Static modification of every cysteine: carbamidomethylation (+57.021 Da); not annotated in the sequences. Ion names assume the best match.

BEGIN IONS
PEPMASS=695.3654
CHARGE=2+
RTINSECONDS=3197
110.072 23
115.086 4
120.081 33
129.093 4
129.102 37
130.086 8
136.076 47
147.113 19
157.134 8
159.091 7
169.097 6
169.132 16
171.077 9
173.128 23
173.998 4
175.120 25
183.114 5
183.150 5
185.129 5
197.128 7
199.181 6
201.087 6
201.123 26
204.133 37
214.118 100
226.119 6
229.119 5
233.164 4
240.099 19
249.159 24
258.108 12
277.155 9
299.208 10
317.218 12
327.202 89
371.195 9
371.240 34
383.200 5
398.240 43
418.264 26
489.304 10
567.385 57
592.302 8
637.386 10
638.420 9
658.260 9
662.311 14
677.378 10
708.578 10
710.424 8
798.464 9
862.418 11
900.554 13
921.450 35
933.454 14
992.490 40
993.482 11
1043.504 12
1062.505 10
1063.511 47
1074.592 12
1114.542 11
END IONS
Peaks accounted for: 214.118 -> b(2), 327.202 -> b(3), 1063.511 -> y(11), 398.240 -> b(4), 992.490 -> y(10), 129.102 -> y(1)-H2O, 204.133 -> y(2), 921.450 -> y(9), 418.264 -> y(4), 147.113 -> y(1), 317.218 -> y(3), 258.108 -> int. AAD, 489.304 -> y(5), 299.208 -> a(3), 677.378 -> y(7), 371.195 -> int. LAAD, 157.134 -> int. LA-CO, 130.086 -> y(1)-NH3, 185.129 -> int. LA
Peptide call: (carb)-GILAADESTATIGK (highly likely)
Modified residues: carbamylation on the N-terminus
Calculated mass: 1388.7147 Da
Explained intensity: 48%
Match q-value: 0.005
Organism: Apis mellifera
Observed mass: 1388.716 Da

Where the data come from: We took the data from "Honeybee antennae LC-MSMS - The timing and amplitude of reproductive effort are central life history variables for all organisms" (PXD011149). The origin of the sample is Apis mellifera. Enzyme used for proteolysis: trypsin. Measurements were performed with Q Exactive as the instrument.